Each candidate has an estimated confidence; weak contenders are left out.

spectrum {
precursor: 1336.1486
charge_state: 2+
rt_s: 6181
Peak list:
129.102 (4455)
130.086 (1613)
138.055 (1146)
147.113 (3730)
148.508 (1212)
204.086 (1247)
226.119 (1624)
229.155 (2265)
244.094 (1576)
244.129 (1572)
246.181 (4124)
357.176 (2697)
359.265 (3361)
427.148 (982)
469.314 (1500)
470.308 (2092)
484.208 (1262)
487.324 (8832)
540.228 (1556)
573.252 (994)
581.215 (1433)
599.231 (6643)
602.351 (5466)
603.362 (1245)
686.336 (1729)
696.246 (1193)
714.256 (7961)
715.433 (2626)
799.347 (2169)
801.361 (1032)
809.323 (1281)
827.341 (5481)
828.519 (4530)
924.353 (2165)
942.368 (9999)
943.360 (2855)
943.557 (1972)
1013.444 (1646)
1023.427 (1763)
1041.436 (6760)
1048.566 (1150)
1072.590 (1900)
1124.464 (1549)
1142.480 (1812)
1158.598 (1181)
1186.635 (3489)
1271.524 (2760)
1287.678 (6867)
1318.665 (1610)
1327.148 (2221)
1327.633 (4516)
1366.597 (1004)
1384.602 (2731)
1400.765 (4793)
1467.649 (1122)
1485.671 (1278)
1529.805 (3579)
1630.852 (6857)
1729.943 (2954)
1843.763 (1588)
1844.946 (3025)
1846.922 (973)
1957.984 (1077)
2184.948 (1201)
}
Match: [Gln->pyro-Glu]-QEDKDDLDVTELTNEDLLDQLVK
Probability: 0.99
Competing matches: -
Mods: cyclisation to pyroglutamate on the N-terminus
Chemical formula: C113H183N27O47
Theoretical neutral mass: 2670.2760 Da
Precursor mass error: +2.5 ppm
Bond coverage: 19 of 22
Source protein: Lamina-associated polypeptide 2, isoform alpha (TMPO, P42166)
Species: Homo sapiens
Interpreted peaks:
- 147.113: y1
- 246.181: y2
- 359.265: y3
- 487.324: y4
- 602.351: y5
- 715.433: y6
- 828.519: y7
- 1072.590: y9
- 1186.635: y10
- 1287.678: y11
- 1400.765: y12
- 1529.805: y13
- 1630.852: y14
- 1844.946: y16
- 1158.598: y20^2
- 484.208: b4
- 599.231: b5
- 714.256: b6
- 827.341: b7
- 942.368: b8
- 1041.436: b9
- 1142.480: b10
- 1271.524: b11
- 1384.602: b12
- 1485.671: b13
- 1843.763: b16
- 2184.948: b19
- 129.102: y1-H2O
- 130.086: y1-NH3
- 229.155: y2-NH3
- 469.314: y4-H2O
- 581.215: b5-H2O
- 696.246: b6-H2O
- 809.323: b7-H2O
- 924.353: b8-H2O
- 1023.427: b9-H2O
- 1124.464: b10-H2O
- 1366.597: b12-H2O
- 1467.649: b13-H2O
- 799.347: a7
- 1013.444: a9
- 1327.148: precursor-H2O^2
- 1327.633: precursor-NH3^2
- 244.094: internal NE
- 244.129: internal DK
- 357.176: internal LDQ

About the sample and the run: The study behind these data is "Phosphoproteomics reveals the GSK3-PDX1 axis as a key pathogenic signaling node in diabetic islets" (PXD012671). The study covers Homo sapiens and Mus musculus. Conditions of this sample: material: pancreatic islets. The digestion used trypsin. Note that the data were acquired on Q Exactive with HCD fragmentation.